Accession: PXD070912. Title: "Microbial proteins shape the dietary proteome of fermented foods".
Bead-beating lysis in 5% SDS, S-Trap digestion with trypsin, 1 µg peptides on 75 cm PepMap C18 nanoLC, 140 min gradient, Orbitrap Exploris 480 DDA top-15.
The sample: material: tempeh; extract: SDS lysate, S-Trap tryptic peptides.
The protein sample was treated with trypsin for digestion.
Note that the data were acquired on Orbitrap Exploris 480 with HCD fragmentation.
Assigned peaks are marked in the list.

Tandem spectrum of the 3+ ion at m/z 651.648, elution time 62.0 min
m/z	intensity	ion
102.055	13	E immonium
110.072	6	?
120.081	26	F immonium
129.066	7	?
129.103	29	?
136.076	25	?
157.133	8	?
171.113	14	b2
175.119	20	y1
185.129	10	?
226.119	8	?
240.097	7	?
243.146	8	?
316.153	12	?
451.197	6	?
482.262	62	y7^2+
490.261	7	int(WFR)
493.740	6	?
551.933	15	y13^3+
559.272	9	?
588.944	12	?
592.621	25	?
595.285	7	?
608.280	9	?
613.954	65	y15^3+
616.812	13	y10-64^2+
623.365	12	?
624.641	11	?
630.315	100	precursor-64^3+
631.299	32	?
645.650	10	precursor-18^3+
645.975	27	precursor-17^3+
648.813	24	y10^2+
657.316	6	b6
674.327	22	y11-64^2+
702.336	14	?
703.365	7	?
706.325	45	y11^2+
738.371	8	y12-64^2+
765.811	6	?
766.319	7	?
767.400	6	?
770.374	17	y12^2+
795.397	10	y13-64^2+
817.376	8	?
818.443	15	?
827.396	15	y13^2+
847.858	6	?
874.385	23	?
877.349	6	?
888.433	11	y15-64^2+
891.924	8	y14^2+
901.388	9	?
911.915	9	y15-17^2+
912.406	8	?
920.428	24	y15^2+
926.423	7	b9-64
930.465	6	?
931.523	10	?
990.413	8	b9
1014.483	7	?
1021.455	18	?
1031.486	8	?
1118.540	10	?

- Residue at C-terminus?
  The residue is arginine (R).

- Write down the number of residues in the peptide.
  Residues: 16.

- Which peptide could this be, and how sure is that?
  IGENKDAM(+15.99)DGWFRLER (near certain)